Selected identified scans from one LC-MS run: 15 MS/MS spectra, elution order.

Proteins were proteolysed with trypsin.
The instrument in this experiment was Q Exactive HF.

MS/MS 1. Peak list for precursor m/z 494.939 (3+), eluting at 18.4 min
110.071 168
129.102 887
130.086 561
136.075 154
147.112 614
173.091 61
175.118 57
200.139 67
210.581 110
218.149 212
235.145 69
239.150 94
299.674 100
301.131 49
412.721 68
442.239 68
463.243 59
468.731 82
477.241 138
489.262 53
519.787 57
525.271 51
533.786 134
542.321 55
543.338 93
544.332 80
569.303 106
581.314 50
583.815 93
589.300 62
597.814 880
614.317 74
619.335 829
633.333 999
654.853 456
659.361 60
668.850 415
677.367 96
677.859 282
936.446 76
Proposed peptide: VRGERPEEIAGAAK, 99%
Backbone bonds with an ion: 10 of 13
Explained peaks: 129.102 -> y1-18, 130.086 -> y1-17, 147.112 -> y1, 200.139 -> y2-18, 218.149 -> y2, 239.150 -> b2-17, 299.674 -> b5^2, 412.721 -> b7^2, 442.239 -> b4, 468.731 -> b8-17^2, 477.241 -> b8^2, 489.262 -> prec-17^3, 525.271 -> b9-17^2, 533.786 -> b9^2, 569.303 -> b10^2, 581.314 -> b5-17, 589.300 -> b11-17^2, 597.814 -> b11^2, 614.317 -> y12^2, 633.333 -> b12^2, 668.850 -> b13^2, 936.446 -> b8-17

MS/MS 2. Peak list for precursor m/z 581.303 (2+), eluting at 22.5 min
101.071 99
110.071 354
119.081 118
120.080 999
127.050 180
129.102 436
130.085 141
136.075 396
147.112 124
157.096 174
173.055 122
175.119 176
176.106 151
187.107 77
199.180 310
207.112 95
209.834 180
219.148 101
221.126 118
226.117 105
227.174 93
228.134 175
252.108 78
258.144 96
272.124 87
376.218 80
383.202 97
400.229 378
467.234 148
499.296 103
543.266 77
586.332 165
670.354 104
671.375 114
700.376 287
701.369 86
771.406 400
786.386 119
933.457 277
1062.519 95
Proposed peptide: VGAYANSVPAGR, 99%
Backbone bonds with an ion: 9 of 11
Explained peaks: 129.102 -> a2, 136.075 -> imm Y, 157.096 -> b2, 175.119 -> y1, 226.117 -> internal PAG, 228.134 -> b3, 383.202 -> y4-17, 400.229 -> y4, 499.296 -> y5, 586.332 -> y6, 700.376 -> y7, 771.406 -> y8, 1062.519 -> y11

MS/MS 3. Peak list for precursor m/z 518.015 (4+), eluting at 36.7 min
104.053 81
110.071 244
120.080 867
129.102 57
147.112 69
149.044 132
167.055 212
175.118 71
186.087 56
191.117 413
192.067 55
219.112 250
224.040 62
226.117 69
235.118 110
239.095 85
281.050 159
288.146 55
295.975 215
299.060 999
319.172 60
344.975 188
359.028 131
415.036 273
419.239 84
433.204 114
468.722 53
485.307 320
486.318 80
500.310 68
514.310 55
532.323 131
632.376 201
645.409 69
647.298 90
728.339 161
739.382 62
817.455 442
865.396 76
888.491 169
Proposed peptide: HPALILMDELAHSNAHGSR, 99%
Backbone bonds with an ion: 10 of 18
Explained peaks: 104.053 -> imm M, 110.071 -> imm H, 175.118 -> y1, 235.118 -> b2, 288.146 -> b3-18, 319.172 -> y3, 419.239 -> b4, 433.204 -> y8^2, 468.722 -> y9^2, 514.310 -> b5-18, 532.323 -> b5, 645.409 -> b6, 647.298 -> y12^2, 728.339 -> y7, 865.396 -> y8
Probably mixed in: FAGQFPQLK, 2+, precursor 518.29. Ions: 147.112 -> y1, 219.112 -> b2, 485.307 -> y4, 632.376 -> y5, 817.455 -> y7, 888.491 -> y8

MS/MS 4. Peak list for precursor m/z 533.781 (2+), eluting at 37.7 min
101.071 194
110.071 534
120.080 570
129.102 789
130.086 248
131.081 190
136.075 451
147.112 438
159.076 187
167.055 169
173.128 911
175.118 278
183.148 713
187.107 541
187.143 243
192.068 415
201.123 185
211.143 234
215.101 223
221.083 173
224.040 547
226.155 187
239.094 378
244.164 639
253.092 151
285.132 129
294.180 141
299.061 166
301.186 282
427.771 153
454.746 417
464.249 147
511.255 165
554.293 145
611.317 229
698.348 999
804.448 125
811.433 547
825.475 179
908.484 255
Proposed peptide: ASPLSFYGPK, 99%
Backbone bonds with an ion: 8 of 9
Explained peaks: 120.080 -> imm F, 129.102 -> y1-18, 130.086 -> y1-17, 131.081 -> a2, 136.075 -> imm Y, 147.112 -> y1, 159.076 -> b2, 173.128 -> internal LS-28, 183.148 -> internal PL-28, 201.123 -> internal LS, 211.143 -> internal PL, 226.155 -> y2-18, 244.164 -> y2, 301.186 -> y3, 454.746 -> y8^2, 464.249 -> y4, 511.255 -> internal LSFY, 611.317 -> y5, 698.348 -> y6, 811.433 -> y7, 908.484 -> y8

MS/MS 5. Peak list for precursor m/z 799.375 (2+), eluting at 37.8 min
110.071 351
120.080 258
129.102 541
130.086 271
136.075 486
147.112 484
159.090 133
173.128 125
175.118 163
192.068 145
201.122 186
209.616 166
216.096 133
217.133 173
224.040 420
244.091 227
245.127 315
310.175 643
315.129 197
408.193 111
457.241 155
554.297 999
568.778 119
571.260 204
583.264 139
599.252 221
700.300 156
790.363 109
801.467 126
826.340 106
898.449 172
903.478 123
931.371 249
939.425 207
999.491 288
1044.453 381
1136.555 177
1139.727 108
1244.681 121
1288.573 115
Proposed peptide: GGEAFHTGC[+71.0371]IPFYK, 90%
Explained peaks: 110.071 -> imm H, 120.080 -> imm F, 129.102 -> y1-18, 130.086 -> y1-17, 136.075 -> imm Y, 147.112 -> y1, 216.096 -> a3, 217.133 -> internal PF-28, 244.091 -> b3, 245.127 -> internal PF, 310.175 -> y2, 315.129 -> b4, 408.193 -> internal PFY, 457.241 -> y3, 554.297 -> y4, 568.778 -> y9^2, 571.260 -> b11^2, 599.252 -> b6, 700.300 -> b7, 790.363 -> prec-18^2, 898.449 -> y7, 931.371 -> b9, 999.491 -> y8, 1044.453 -> b10, 1136.555 -> y9, 1288.573 -> b12

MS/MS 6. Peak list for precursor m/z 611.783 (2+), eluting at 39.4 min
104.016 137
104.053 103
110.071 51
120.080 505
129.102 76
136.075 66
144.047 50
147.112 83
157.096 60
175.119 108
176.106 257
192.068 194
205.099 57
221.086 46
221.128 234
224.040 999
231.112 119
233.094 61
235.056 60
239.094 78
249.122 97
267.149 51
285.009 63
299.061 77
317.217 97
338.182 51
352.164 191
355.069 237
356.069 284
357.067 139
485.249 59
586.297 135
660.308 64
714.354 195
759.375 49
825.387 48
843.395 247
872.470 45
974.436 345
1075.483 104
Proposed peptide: FTMEQTFYR, 99%
Backbone bonds with an ion: 8 of 8
Explained peaks: 104.053 -> imm M, 120.080 -> imm F, 136.075 -> imm Y, 175.119 -> y1, 205.099 -> internal TM-28, 221.128 -> a2, 231.112 -> b2-18, 233.094 -> internal TM, 249.122 -> b2, 338.182 -> y2, 352.164 -> a3, 485.249 -> y3, 586.297 -> y4, 714.354 -> y5, 825.387 -> y6-18, 843.395 -> y6, 974.436 -> y7, 1075.483 -> y8

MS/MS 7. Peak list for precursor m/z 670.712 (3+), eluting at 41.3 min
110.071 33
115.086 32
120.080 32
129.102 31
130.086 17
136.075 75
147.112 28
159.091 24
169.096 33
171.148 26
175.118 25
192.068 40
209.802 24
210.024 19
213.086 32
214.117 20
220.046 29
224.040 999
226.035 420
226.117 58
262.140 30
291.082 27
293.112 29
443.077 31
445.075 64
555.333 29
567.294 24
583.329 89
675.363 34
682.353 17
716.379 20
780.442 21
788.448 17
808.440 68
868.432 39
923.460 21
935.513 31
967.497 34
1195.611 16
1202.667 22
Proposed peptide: RQAGGLPQPAVFITAEQVK, 90%
Backbone bonds with an ion: 6 of 18
Explained peaks: 120.080 -> imm F, 129.102 -> y1-18, 130.086 -> y1-17, 147.112 -> y1, 555.333 -> a6, 583.329 -> b6, 675.363 -> y6, 780.442 -> a8, 788.448 -> y7, 808.440 -> b8, 935.513 -> y8, 1202.667 -> y11

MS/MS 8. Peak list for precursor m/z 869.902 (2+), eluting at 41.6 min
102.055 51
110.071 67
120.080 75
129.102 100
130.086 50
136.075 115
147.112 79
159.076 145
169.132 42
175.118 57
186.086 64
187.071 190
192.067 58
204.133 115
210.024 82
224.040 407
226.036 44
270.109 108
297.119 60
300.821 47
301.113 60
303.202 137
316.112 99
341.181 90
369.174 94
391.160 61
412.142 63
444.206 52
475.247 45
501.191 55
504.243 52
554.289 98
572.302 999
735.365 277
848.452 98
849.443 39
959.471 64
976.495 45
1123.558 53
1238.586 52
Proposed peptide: DAEGQDFQLYPGDVGK, 99%
Backbone bonds with an ion: 12 of 15
Explained peaks: 102.055 -> imm E, 120.080 -> imm F, 129.102 -> y1-18, 130.086 -> y1-17, 136.075 -> imm Y, 147.112 -> y1, 159.076 -> a2, 186.086 -> internal GQ, 187.071 -> b2, 204.133 -> y2, 270.109 -> internal PGD, 301.113 -> internal GQD, 303.202 -> y3, 316.112 -> b3, 369.174 -> internal PGDV, 391.160 -> internal QDF, 475.247 -> y5, 501.191 -> b5, 504.243 -> internal DFQL, 554.289 -> y6-18, 572.302 -> y6, 735.365 -> y7, 848.452 -> y8, 959.471 -> y9-17, 976.495 -> y9, 1123.558 -> y10, 1238.586 -> y11

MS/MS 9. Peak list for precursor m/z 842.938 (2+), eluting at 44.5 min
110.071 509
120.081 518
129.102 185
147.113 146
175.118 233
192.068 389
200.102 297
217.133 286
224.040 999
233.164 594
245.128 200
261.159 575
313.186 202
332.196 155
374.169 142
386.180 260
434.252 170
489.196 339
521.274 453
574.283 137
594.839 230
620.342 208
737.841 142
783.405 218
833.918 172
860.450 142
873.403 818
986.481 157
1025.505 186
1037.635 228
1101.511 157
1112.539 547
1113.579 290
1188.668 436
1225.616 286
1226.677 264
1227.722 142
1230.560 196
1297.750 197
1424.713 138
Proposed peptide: FLAQLSNQYVSC[+71.0371]LK, 90%
Explained peaks: 120.081 -> imm F, 129.102 -> y1-18, 147.113 -> y1, 233.164 -> a2, 261.159 -> b2, 313.186 -> internal LAQ, 332.196 -> b3, 521.274 -> y4, 620.342 -> y5, 783.405 -> y6, 1025.505 -> y8, 1112.539 -> y9, 1225.616 -> y10, 1424.713 -> y12

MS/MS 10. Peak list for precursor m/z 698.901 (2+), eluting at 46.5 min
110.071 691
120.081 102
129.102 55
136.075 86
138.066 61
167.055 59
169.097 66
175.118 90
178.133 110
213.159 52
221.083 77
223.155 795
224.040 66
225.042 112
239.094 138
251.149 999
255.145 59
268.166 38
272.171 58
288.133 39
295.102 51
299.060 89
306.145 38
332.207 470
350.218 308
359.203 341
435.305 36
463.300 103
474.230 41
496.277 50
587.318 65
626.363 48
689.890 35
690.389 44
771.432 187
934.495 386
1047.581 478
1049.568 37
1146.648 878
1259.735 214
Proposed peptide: HLVIYALLDSPR, 99%
Backbone bonds with an ion: 10 of 11
Explained peaks: 110.071 -> imm H, 136.075 -> imm Y, 175.118 -> y1, 213.159 -> internal LV, 223.155 -> a2, 251.149 -> b2, 255.145 -> y2-17, 272.171 -> y2, 332.207 -> b3-18, 350.218 -> b3, 359.203 -> y3, 435.305 -> a4, 463.300 -> b4, 474.230 -> y4, 587.318 -> y5, 626.363 -> b5, 689.890 -> prec-18^2, 690.389 -> prec-17^2, 771.432 -> y7, 934.495 -> y8, 1047.581 -> y9, 1146.648 -> y10, 1259.735 -> y11

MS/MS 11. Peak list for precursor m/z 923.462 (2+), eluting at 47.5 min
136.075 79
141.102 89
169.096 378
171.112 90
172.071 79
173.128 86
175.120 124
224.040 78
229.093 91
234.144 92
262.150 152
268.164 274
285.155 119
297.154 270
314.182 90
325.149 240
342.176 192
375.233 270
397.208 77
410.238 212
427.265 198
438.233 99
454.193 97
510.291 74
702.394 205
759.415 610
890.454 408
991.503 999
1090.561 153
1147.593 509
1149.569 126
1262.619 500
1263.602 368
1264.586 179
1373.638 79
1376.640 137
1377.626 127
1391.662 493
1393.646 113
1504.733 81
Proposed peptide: LGNGLEDGVTMGPMVLSR, 99%
Backbone bonds with an ion: 14 of 17
Explained peaks: 171.112 -> b2, 172.071 -> internal GN, 175.120 -> y1, 229.093 -> internal GNG, 262.150 -> y2, 285.155 -> b3, 314.182 -> a4, 325.149 -> b4-17, 342.176 -> b4, 375.233 -> y3, 438.233 -> b5-17, 702.394 -> y6, 759.415 -> y7, 890.454 -> y8, 991.503 -> y9, 1090.561 -> y10, 1147.593 -> y11, 1262.619 -> y12, 1373.638 -> y13-18, 1391.662 -> y13, 1504.733 -> y14

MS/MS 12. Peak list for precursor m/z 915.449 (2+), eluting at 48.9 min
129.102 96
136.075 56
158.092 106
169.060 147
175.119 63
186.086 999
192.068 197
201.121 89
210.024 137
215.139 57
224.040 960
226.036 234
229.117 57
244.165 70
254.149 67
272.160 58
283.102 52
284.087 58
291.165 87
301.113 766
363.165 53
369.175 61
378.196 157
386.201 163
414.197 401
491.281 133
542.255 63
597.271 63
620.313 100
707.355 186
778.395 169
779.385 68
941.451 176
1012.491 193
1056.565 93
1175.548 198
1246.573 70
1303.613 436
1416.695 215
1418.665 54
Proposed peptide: NADIIGAYAYASELSSGK, 99%
Backbone bonds with an ion: 12 of 17
Explained peaks: 129.102 -> y1-18, 136.075 -> imm Y, 158.092 -> a2, 169.060 -> b2-17, 186.086 -> b2, 201.121 -> internal LS, 229.117 -> internal DI, 283.102 -> b3-18, 284.087 -> b3-17, 291.165 -> y3, 301.113 -> b3, 363.165 -> internal GAYA, 378.196 -> y4, 386.201 -> a4, 414.197 -> b4, 491.281 -> y5, 707.355 -> y7, 778.395 -> y8, 941.451 -> y9, 1012.491 -> y10, 1175.548 -> y11, 1303.613 -> y13, 1416.695 -> y14

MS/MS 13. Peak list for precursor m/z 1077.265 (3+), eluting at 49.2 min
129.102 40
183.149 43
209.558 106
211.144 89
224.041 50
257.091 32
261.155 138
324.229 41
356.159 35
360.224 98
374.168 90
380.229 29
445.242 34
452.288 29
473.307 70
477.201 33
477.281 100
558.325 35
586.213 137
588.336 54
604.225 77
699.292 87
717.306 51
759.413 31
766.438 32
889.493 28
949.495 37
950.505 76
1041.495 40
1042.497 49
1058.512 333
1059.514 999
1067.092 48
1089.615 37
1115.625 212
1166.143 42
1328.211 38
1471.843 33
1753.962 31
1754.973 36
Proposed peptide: YAPLIQGGVTPPPGKPNAPTALTVAELGATSLK, 90%
Backbone bonds with an ion: 8 of 32
Explained peaks: 129.102 -> y1-18, 445.242 -> b4, 558.325 -> b5, 889.493 -> y9, 1067.092 -> y22^2, 1089.615 -> y11, 1115.625 -> y23^2, 1166.143 -> y24^2, 1328.211 -> y28-17^2, 1753.962 -> y18, 1754.973 -> y18 13C

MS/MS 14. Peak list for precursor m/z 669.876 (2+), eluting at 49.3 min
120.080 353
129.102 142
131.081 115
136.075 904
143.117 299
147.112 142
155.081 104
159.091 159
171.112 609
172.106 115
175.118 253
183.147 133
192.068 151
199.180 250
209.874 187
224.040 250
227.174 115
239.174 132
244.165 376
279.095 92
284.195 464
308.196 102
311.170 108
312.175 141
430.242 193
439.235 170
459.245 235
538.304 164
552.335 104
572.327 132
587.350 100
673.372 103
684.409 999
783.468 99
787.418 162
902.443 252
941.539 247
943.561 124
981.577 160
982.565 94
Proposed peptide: QAGTPLEIVWPK, 90%
Backbone bonds with an ion: 4 of 11
Explained peaks: 129.102 -> y1-18, 147.112 -> y1, 159.091 -> imm W, 172.106 -> a2, 244.165 -> y2, 430.242 -> y3, 981.577 -> y8

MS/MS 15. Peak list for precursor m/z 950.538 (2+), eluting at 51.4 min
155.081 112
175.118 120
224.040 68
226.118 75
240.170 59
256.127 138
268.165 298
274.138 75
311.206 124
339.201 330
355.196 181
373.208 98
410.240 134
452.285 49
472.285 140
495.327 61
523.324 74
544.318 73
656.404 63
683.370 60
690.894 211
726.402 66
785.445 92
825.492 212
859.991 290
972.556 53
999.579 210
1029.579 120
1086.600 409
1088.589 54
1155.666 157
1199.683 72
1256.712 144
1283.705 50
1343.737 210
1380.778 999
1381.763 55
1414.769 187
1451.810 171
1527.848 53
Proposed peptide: TATVIASGIGGFPAIAQAVR, 99%
Backbone bonds with an ion: 12 of 19
Explained peaks: 155.081 -> b2-18, 175.118 -> y1, 256.127 -> b3-18, 274.138 -> b3, 355.196 -> b4-18, 373.208 -> b4, 544.318 -> y5, 683.370 -> b8-18, 825.492 -> y8, 972.556 -> y9, 1029.579 -> y10, 1086.600 -> y11, 1199.683 -> y12, 1256.712 -> y13, 1343.737 -> y14, 1414.769 -> y15, 1527.848 -> y16